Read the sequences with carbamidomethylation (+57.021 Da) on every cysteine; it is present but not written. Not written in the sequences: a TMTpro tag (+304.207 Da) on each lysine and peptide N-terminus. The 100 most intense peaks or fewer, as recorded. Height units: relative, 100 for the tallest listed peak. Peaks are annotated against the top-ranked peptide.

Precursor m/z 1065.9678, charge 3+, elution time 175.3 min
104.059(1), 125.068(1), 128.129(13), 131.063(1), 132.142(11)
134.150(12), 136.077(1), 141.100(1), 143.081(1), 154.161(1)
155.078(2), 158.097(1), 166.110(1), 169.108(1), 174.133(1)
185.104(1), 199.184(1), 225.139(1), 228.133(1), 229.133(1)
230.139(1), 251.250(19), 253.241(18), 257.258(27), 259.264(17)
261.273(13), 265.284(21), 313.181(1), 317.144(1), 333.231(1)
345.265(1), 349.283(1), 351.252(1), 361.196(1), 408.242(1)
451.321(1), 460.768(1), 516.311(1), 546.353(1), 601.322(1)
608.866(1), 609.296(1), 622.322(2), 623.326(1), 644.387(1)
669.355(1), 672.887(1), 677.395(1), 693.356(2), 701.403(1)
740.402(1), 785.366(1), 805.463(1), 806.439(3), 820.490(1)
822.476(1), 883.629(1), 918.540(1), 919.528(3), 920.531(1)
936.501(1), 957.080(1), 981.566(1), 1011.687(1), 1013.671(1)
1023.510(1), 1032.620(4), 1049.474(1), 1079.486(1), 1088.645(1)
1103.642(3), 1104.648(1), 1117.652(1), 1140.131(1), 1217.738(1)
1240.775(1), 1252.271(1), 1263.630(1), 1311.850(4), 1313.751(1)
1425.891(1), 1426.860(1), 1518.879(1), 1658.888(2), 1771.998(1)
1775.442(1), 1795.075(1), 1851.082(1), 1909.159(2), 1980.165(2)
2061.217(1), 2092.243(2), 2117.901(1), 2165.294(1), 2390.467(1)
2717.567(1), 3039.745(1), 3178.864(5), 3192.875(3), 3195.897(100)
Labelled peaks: y1 +K 451.321, y2 +K 883.629, y3 +Q 1011.687, y5 +QT 1240.775, y6 +A 1311.850, y10 1795.075, y12 +GG 1909.159, y13 +A 1980.165, y17 2390.467, y18++ +I 1252.271, b3 +MAD 622.322, b4 +A 693.356, b5 +I 806.439, b6 +I 919.528, b7 +L 1032.620, b8 +A 1103.642, b14 1658.888, b15 +L 1771.998, parent 3195.897, reporter 128.129, reporter 132.142, reporter 134.150, b3 M+1 623.326, b6 M+1 920.531, b8 M+1 1104.648
Possible peptides:
* MADAIILAIAGGQELLAQTQKK	highly likely, 90%
Modified residues: only the fixed ones | Chemical formula: C124[13C]21H250N30[15N]6O40S | Intensity explained: 50% | Backbone bonds with an ion: 16 of 21 | Measured neutral mass: 3194.882 Da | Order not fixed by the main ion series: M1-D3, Q13-E14, Q18-T19

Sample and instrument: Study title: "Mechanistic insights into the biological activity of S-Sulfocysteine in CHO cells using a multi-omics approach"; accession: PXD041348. The sample analysed here came from Cricetulus griseus. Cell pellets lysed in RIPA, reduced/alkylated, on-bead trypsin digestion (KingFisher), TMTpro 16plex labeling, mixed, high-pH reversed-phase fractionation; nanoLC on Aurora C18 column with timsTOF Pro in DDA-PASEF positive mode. Enzymatic digestion was performed using trypsin. The experiment used timsTOF Pro as its mass spectrometer.